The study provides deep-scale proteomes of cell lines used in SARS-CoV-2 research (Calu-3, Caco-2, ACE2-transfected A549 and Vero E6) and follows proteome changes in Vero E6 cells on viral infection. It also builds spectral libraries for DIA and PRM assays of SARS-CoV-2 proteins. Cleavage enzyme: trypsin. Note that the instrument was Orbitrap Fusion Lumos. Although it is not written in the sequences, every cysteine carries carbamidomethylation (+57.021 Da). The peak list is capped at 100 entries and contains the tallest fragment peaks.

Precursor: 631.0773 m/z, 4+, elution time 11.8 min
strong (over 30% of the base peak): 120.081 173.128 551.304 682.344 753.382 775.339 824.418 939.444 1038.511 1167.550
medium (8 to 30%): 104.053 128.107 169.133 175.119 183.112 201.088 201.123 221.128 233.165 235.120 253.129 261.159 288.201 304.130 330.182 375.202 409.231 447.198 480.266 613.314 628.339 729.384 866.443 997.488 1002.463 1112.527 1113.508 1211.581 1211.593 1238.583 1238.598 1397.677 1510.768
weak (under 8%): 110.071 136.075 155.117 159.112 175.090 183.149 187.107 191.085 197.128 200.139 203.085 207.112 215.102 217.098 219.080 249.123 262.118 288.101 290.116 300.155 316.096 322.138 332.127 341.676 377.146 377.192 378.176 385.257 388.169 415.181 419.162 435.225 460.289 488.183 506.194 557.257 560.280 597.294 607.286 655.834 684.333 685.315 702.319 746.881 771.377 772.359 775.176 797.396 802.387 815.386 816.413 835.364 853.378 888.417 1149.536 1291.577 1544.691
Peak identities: y13 1397.68, y7 729.38, y8 866.44, y14 1510.77, y9 997.49, y2 288.20, M immonium 104.05, y6 628.34, y11 1211.58, y1 175.12, y10 1112.53, b5 560.28, H immonium 110.07, b8-H2O 797.40, y3 385.26, y12++ 655.83, y11-H2O++ 597.29, a2 183.15, y14-H2O++ 746.88
Candidates:
  LPPHDPGTPVLSVVDMHTGGEPLR (confidence 0.90)
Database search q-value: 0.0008 | Observed mass: 2520.280 Da